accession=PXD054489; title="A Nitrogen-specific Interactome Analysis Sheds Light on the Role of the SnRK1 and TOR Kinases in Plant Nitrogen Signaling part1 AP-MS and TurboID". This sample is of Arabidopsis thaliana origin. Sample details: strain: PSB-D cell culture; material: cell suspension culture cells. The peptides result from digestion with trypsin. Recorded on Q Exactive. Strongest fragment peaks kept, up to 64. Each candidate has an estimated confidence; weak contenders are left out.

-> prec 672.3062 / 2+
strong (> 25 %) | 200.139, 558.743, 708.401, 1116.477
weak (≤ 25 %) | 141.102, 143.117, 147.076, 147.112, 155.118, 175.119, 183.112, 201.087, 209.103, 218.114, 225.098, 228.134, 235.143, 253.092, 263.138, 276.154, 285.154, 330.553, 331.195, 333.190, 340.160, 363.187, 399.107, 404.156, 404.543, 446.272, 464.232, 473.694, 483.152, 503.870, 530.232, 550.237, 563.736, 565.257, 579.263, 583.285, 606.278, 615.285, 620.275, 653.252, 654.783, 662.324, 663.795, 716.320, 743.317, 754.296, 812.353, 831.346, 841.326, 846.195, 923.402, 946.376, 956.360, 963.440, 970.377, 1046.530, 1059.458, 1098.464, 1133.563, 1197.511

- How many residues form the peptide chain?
  Its length is 12 residues.

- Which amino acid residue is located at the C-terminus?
  Lysine, i.e. K.

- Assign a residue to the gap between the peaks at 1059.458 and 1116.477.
  Taking the difference yields 57.019, in agreement with glycine (G), residue mass 57.021.

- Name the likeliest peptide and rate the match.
  - NIGLDDHDTSEK (0.99)

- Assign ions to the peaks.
  147.11 y1, 200.14 a2, 225.10 internal-DH-CO, 228.13 b2, 253.09 internal-DH, 276.15 y2, 285.15 b3, 363.19 y3, 464.23 y4, 473.69 y8++, 530.23 y9++, 558.74 y10++, 579.26 y5, 606.28 y11-H2O++, 615.29 y11++, 663.80 prec-NH3++, 716.32 y6, 831.35 y7, 946.38 y8, 1059.46 y9, 1098.46 y10-H2O, 1116.48 y10, 1197.51 b11

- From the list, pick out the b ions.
  b2, b3 and b11.